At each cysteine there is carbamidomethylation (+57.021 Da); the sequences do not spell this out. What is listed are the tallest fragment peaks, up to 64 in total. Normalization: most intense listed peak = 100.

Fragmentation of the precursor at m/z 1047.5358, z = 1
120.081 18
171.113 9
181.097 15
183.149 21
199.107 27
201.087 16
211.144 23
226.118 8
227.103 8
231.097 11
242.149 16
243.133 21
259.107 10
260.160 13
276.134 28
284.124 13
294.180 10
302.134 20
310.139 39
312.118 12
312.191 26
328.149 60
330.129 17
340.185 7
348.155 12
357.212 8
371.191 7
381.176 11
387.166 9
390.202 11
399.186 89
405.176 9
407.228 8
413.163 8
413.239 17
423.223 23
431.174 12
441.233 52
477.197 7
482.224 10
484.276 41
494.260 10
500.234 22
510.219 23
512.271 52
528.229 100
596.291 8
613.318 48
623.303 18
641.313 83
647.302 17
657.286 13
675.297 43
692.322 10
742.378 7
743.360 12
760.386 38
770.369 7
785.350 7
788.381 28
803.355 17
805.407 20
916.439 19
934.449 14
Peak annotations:
260.160	y2+ +QL
407.228	y3+ +F
934.449	y8+
211.144	b2+ +LP
312.191	b3+ +T
441.233	b4+ +E
512.271	b5+ +A
641.313	b6+ +E
788.381	b7+ +F
916.439	b8+ +Q
242.149	y2-H2O+
423.223	b4-H2O+
494.260	b5-H2O+
623.303	b6-H2O+
770.369	b7-H2O+
183.149	a2+
413.239	a4+
484.276	a5+
613.318	a6+
760.386	a7+
284.124	internal-TEA-H2O
302.134	internal-TEA
310.139	internal-PTE-H2O
312.118	internal-EAE-H2O
328.149	internal-PTE
330.129	internal-EAE
348.155	internal-AEF
387.166	internal-EFQ-H2O
399.186	internal-PTEA
405.176	internal-EFQ
431.174	internal-TEAE
477.197	internal-EAEF
528.229	internal-PTEAE
675.297	internal-PTEAEF
120.081	imm(F)
First choice: LPTEAEFQL (99%)
Modified residues: none
Molecular formula: C48H74N10O16
Theoretical neutral mass: 1046.5284 Da
Explained intensity: 73%
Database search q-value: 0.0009
Measured neutral mass: 1046.529 Da
Order not fixed by the main ion series: none

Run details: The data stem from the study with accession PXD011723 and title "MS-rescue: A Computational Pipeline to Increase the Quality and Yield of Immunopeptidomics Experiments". The sample was obtained from Homo sapiens. Measurement was carried out with no protease digestion. Measurements were performed with Orbitrap Fusion Lumos as the instrument.